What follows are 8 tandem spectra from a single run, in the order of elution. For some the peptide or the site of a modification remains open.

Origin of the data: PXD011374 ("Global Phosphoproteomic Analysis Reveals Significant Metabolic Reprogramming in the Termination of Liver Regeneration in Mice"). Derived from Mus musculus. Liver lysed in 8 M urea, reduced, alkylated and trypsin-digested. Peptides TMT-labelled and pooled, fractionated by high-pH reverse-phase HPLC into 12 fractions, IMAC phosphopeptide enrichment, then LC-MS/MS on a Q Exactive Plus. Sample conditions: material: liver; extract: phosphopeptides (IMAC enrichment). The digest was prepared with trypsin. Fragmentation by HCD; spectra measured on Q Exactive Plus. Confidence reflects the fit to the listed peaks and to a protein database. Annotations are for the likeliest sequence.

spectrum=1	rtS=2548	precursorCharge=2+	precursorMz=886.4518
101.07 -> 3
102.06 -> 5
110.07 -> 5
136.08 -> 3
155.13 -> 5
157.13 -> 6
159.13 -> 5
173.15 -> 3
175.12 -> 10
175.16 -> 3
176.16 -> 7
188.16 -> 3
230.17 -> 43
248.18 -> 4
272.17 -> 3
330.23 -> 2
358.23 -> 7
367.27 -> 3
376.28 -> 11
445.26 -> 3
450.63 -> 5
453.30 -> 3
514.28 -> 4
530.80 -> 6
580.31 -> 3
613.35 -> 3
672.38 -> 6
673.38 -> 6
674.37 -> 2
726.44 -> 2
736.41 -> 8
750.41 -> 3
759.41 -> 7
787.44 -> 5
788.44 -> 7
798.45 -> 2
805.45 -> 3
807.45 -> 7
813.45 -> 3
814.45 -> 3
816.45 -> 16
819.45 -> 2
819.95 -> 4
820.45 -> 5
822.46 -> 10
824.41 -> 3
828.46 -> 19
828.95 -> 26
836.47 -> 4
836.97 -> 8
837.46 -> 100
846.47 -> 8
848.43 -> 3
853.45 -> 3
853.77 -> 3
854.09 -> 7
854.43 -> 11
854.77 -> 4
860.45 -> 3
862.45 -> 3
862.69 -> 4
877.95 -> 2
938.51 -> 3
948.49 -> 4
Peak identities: 175.12 is y1+ +R, 580.31 is y4+ +EYL, 736.41 is y5+ +R, 948.49 is y7+ +PD, 358.23 is b1+ +[+229.1629]-Q, 445.26 is b2+ +S, 824.41 is b5+ +S[+79.9663]VI, 514.28 is b3-H3PO4+, 613.35 is b4-H3PO4+, 726.44 is b5-H3PO4+, 750.41 is b11-H3PO4++, 330.23 is a1+, 837.46 is precursor-H3PO4++, 101.07 is immonium Q, 102.06 is immonium E, 136.08 is immonium Y, 230.17 is tag ion
ID: [+229.1629]-QSS[+79.9663]VIPDREYLR [95%]
PTMs: a TMT 6/10/11-plex tag on the N-terminus and phosphorylation on S3; Chemical formula: C71[13C]4H124N20[15N]O26P; Share of listed intensity explained: 43%; Cleavages seen: 6 of 11; Species: Mus musculus

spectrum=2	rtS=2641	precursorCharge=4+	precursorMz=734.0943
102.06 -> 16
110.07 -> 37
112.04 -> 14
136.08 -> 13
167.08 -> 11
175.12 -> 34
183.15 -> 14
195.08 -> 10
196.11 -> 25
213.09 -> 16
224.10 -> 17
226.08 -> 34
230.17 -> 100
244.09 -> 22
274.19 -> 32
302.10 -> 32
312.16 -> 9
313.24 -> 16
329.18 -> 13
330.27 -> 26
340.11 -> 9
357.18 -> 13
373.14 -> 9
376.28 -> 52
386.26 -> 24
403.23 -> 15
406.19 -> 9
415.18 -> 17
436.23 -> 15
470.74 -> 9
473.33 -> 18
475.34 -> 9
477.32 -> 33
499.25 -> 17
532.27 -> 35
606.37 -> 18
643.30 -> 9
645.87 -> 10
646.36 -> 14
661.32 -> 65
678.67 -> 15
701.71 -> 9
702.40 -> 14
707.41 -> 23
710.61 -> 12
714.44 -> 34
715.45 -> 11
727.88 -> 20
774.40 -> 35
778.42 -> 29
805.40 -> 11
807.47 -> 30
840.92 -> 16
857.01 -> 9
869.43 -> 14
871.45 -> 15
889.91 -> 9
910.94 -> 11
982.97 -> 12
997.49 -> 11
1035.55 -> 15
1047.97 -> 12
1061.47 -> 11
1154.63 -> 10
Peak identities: 175.12 is y1+ +R, 274.19 is y2+ +V, 403.23 is y3+ +E, 532.27 is y4+ +E, 661.32 is y5+ +E, 774.40 is y6+ +L, 871.45 is y7+ +P, 436.23 is y7++, 244.09 is b2+ +[+42.0106]-SN, 357.18 is b3+ +L, 714.44 is b4+ +K[+229.1629], 1154.63 is b8+, 805.40 is b12++, 840.92 is b13++ +A, 869.43 is b14++ +G, 643.30 is y5-H2O+, 470.74 is y8-H3PO4++, 997.49 is y9-H3PO4+, 499.25 is y9-H3PO4++, 1061.47 is y20-H3PO4++, 226.08 is b2-H2O+, 910.94 is b15-H2O++, 982.97 is b17-H3PO4++, 102.06 is a1+, 329.18 is a3+, 213.09 is internal PD, 312.16 is internal PDV, 110.07 is immonium H, 230.17 is tag ion
ID: [+42.0106]-SNLK[+229.1629]PDVEHC[+57.0215]TGAGTGS[+79.9663]PLEEEVR [99%]
PTMs: acetylation on the N-terminus, a TMT 6/10/11-plex tag on K4, carbamidomethylation on C10 and phosphorylation on S17; Chemical formula: C116[13C]4H195N33[15N]O47PS; Share of listed intensity explained: 52%; Cleavages seen: 14 of 23; Species: Mus musculus

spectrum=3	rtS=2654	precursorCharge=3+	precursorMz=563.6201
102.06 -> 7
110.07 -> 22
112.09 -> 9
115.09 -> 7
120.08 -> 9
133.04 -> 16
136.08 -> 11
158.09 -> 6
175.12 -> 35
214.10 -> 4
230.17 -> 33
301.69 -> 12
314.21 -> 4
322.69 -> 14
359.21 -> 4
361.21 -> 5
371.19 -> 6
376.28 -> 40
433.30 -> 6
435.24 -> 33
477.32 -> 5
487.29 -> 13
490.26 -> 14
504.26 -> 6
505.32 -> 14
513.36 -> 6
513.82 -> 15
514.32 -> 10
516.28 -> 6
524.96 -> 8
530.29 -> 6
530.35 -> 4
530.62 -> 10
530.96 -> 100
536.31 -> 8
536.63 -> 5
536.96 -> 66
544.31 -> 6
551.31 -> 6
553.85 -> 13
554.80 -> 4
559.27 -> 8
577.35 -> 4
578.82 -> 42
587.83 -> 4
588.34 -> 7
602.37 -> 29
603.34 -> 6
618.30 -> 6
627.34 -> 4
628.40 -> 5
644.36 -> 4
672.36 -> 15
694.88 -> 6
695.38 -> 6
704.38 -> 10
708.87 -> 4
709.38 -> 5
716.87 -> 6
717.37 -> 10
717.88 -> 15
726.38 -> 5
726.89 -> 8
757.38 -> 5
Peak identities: 175.12 is y1+ +R, 435.24 is y3+ +PY, 361.21 is b1+ +[+229.1629]-M, 490.26 is b2+ +E, 603.34 is b3+ +I, 704.38 is b4+ +T, 487.29 is b6++ +IR, 544.31 is b7++ +N, 158.09 is y1-NH3+, 504.26 is y4-H3PO4+, 618.30 is y5-H3PO4+, 551.31 is y9-H3PO4++, 578.82 is b8-H3PO4++, 627.34 is b9-H3PO4++, 708.87 is b10-H3PO4++, 530.96 is precursor-H3PO4+++, 102.06 is immonium E, 112.09 is immonium R-NH3, 136.08 is immonium Y, 230.17 is tag ion
ID: [+229.1629]-MEITIRNS[+79.9663]PYR [99%]
PTMs: a TMT 6/10/11-plex tag on the N-terminus and phosphorylation on S8; Chemical formula: C67[13C]4H119N19[15N]O23PS; Share of listed intensity explained: 43%; Cleavages seen: 8 of 10; Species: Mus musculus

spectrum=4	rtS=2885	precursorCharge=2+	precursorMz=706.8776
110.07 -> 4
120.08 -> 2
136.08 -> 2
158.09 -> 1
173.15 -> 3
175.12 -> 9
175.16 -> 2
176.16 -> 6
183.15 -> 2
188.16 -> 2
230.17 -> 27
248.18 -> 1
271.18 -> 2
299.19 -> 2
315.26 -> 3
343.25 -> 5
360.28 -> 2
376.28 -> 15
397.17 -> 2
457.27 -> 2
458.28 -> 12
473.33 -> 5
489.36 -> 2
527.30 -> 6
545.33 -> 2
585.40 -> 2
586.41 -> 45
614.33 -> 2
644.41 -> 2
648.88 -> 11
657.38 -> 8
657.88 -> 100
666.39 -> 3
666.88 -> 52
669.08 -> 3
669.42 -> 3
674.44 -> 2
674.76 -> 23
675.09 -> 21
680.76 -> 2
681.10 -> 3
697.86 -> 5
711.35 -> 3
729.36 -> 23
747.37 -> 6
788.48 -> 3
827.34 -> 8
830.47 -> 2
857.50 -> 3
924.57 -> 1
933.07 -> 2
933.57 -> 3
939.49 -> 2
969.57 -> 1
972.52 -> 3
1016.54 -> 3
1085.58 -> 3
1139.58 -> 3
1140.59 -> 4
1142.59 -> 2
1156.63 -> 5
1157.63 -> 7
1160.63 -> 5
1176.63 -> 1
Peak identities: 376.28 is y1+ +K[+229.1629], 489.36 is y2+ +L, 586.41 is y3+ +P, 343.25 is b1+ +[+229.1629]-L, 458.28 is b2+ +D, 827.34 is b5+ +S[+79.9663]SD, 857.50 is y6-H3PO4+, 972.52 is y7-H3PO4+, 527.30 is b3-H3PO4+, 614.33 is b4-H3PO4+, 729.36 is b5-H3PO4+, 939.49 is b7-H3PO4+, 315.26 is a1+, 657.88 is precursor-H3PO4++, 230.17 is tag ion
ID: [+229.1629]-LDS[+79.9663]SDPLK[+229.1629] [95%]
PTMs: a TMT 6/10/11-plex tag on the N-terminus, phosphorylation on S3 and a TMT 6/10/11-plex tag on K8; Chemical formula: C53[13C]8H104N11[15N]2O22P; Share of listed intensity explained: 51%; Cleavages seen: 5 of 7; Species: Mus musculus

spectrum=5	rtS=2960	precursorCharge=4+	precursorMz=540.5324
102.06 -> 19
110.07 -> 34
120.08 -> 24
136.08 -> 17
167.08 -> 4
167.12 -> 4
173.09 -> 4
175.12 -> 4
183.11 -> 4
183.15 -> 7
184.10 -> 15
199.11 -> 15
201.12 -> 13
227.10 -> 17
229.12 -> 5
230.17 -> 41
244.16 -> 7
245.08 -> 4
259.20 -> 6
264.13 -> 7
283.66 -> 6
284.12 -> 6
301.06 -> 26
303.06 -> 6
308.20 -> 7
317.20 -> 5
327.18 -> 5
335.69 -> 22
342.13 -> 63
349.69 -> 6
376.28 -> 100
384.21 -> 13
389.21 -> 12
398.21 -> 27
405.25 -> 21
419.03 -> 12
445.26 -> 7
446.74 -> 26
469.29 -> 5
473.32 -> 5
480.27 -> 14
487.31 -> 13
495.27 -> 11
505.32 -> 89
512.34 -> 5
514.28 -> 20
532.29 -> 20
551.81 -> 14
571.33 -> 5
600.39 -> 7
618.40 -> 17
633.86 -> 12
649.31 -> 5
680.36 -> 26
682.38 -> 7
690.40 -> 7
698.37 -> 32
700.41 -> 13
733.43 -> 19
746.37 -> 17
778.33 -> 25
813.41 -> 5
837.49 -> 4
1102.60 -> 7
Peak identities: 376.28 is y1+ +K[+229.1629], 505.32 is y2+ +E, 618.40 is y3+ +L, 733.43 is y4+ +D, 480.27 is y6++ +PE, 633.86 is y9++ +PPL, 682.38 is y10++ +P, 317.20 is b1+ +[+229.1629]-S, 445.26 is b2+ +Q, 532.29 is b3+ +S, 487.31 is y2-H2O+, 244.16 is y2-H2O++, 600.39 is y3-H2O+, 514.28 is b3-H2O+, 698.37 is b5-H3PO4+, 778.33 is b5-H2O+, 1102.60 is b9-H3PO4+, 308.20 is internal PPL, 342.13 is internal PED, 405.25 is internal PPPL, 102.06 is immonium E, 230.17 is tag ion
ID: [+229.1629]-SQSPS[+79.9663]PPPLPEDLEK[+229.1629] [65%]; alternatively [+229.1629]-SQS[+79.9663]PSPPPLPEDLEK[+229.1629] [35%]
Positional isomers that this scan does not fully resolve.
Species: Mus musculus

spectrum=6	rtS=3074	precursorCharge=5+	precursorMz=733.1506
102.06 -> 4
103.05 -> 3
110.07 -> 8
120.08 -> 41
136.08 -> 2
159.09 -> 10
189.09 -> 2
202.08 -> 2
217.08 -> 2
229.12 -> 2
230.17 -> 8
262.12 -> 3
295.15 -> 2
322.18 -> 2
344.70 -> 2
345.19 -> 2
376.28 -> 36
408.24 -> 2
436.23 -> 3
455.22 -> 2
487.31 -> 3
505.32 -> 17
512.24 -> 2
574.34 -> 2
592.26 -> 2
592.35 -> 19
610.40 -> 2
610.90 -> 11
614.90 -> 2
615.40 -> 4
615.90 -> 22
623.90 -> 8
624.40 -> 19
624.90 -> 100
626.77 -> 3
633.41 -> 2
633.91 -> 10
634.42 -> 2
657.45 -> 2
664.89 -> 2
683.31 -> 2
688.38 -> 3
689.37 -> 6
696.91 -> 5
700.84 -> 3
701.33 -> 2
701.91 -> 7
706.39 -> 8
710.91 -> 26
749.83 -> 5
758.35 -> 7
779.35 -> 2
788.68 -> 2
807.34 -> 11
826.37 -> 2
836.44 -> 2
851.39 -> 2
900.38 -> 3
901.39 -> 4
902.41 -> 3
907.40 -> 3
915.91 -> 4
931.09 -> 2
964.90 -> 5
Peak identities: 376.28 is y1+ +K[+229.1629], 505.32 is y2+ +E, 592.35 is y3+ +S, 706.39 is y4+ +N, 455.22 is b5++, 512.24 is b6++ +N, 592.26 is b7++ +C[+57.0215], 749.83 is b10++ +SLD, 807.34 is b11++ +D, 900.38 is b12++ +W, 964.90 is b13++ +E, 788.68 is b18+++, 826.37 is b19+++ +L, 487.31 is y2-H2O+, 574.34 is y3-H2O+, 688.38 is y4-H2O+, 689.37 is y4-NH3+, 344.70 is y4-H2O++, 345.19 is y4-NH3++, 836.44 is y5-NH3+, 626.77 is b8-H2O++, 683.31 is b9-H2O++, 700.84 is b10-H3PO4++, 758.35 is b11-H3PO4++, 851.39 is b12-H3PO4++, 915.91 is b13-H3PO4++, 189.09 is internal SE-CO, 202.08 is internal NS, 217.08 is internal SE, 229.12 is internal LD, 262.12 is internal FN, 102.06 is immonium E, 110.07 is immonium H, 120.08 is immonium F, 159.09 is immonium W, 230.17 is tag ion
ID: [+229.1629]-RLS[+79.9663]ENNC[+57.0215]SLDDWEIGAGHLSSSAFNSEK[+229.1629] [85%]
PTMs: a TMT 6/10/11-plex tag on the N-terminus, phosphorylation on S3, carbamidomethylation on C7 and a TMT 6/10/11-plex tag on K28; Chemical formula: C146[13C]8H240N41[15N]2O56PS; Share of listed intensity explained: 48%; Cleavages seen: 13 of 27; Species: Mus musculus

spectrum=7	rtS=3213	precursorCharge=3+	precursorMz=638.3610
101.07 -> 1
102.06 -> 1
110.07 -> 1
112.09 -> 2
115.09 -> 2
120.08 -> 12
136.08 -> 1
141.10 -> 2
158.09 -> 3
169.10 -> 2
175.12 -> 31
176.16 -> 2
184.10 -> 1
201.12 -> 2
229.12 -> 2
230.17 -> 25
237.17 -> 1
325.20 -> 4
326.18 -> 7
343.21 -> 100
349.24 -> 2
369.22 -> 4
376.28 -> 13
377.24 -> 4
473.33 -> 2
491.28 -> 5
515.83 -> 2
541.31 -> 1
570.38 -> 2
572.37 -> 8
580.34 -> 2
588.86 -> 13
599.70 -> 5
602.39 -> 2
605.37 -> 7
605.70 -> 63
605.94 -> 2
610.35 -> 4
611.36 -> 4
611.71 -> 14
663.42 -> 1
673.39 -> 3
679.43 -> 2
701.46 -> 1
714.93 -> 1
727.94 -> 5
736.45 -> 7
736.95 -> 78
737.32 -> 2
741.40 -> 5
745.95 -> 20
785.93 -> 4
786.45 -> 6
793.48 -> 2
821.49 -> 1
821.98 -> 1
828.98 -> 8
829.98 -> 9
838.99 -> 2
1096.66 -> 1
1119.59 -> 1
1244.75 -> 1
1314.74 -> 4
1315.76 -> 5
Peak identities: 175.12 is y1+ +R, 343.21 is y3+ +PA, 377.24 is b1+ +[+229.1629]-F, 491.28 is b2+ +N, 785.93 is b9++, 158.09 is y1-NH3+, 325.20 is y3-H2O+, 326.18 is y3-NH3+, 673.39 is b4-H3PO4+, 515.83 is b5-H3PO4++, 572.37 is b6-H3PO4++, 679.43 is b8-H3PO4++, 736.95 is b9-H3PO4++, 349.24 is a1+, 605.70 is precursor-H3PO4+++, 141.10 is internal PA-CO, 169.10 is internal PA, 201.12 is internal LD-CO, 229.12 is internal LD, 112.09 is immonium R-NH3, 120.08 is immonium F, 230.17 is tag ion
ID: [+229.1629]-FNLS[+79.9663]K[+229.1629]LTLDPAR [98%]
PTMs: a TMT 6/10/11-plex tag on the N-terminus, phosphorylation on S4 and a TMT 6/10/11-plex tag on K5; Chemical formula: C78[13C]8H144N19[15N]2O25P; Share of listed intensity explained: 68%; Cleavages seen: 4 of 11; Species: Mus musculus

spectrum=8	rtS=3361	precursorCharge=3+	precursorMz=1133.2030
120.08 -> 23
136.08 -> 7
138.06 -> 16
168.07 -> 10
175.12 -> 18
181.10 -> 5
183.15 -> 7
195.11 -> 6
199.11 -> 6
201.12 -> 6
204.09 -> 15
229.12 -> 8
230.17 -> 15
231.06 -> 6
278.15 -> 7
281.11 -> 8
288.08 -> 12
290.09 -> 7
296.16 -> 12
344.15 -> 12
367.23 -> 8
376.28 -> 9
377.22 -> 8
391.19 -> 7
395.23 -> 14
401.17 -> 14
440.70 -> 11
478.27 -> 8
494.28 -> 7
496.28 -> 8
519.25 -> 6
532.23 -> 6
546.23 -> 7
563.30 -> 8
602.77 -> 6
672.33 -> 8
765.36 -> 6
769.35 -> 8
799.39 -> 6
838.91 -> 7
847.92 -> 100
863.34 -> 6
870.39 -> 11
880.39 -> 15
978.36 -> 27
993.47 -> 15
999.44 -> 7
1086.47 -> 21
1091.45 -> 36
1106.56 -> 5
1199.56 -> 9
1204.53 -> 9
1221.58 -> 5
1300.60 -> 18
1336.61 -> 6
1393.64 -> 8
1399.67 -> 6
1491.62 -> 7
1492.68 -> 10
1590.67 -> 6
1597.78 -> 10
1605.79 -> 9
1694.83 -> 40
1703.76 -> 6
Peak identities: 175.12 is y1+ +R, 391.19 is y3+ +SE, 519.25 is y4+ +Q, 769.35 is y6+ +SY, 870.39 is y7+ +T, 999.44 is y8+ +E, 1086.47 is y9+ +S, 1199.56 is y10+ +L, 1300.60 is y11+ +T, 1399.67 is y12+ +V, 1597.78 is y14+ +PT, 799.39 is y14++, 1694.83 is y15+ +P, 847.92 is y15++, 494.28 is b2+ +[+229.1629]-TY, 863.34 is b5+ +S[+79.9663]SD, 978.36 is b6+ +D, 1091.45 is b7+ +I, 1204.53 is b8+ +L, 1491.62 is b11+ +DDG, 1590.67 is b12+ +V, 1703.76 is b13+ +L, 838.91 is y15-H2O++, 563.30 is b3-H3PO4+, 765.36 is b5-H3PO4+, 880.39 is b6-H3PO4+, 993.47 is b7-H3PO4+, 1106.56 is b8-H3PO4+, 1221.58 is b9-H3PO4+, 1336.61 is b10-H3PO4+, 1393.64 is b11-H3PO4+, 1605.79 is b13-H3PO4+, 181.10 is internal PT-H2O, 195.11 is internal PP, 199.11 is internal PT, 201.12 is internal TV, 229.12 is internal DI, 231.06 is internal DD, 278.15 is internal PPT-H2O, 288.08 is internal DDG, 296.16 is internal PPT, 344.15 is internal DDI, 367.23 is internal GVLP, 395.23 is internal PPTV, 401.17 is internal LDDG, 496.28 is internal PPTVT, 136.08 is immonium Y, 230.17 is tag ion
ID: [+229.1629]-TYS[+79.9663]SDDILDDGVLPPTVTLSETSYQSER [75%]; alternatively [+229.1629]-TYSS[+79.9663]DDILDDGVLPPTVTLSETSYQSER [15%]; alternatively [+229.1629]-T[+79.9663]YSSDDILDDGVLPPTVTLSETSYQSER [5%]
Positional isomers that this scan does not fully resolve.
Species: Mus musculus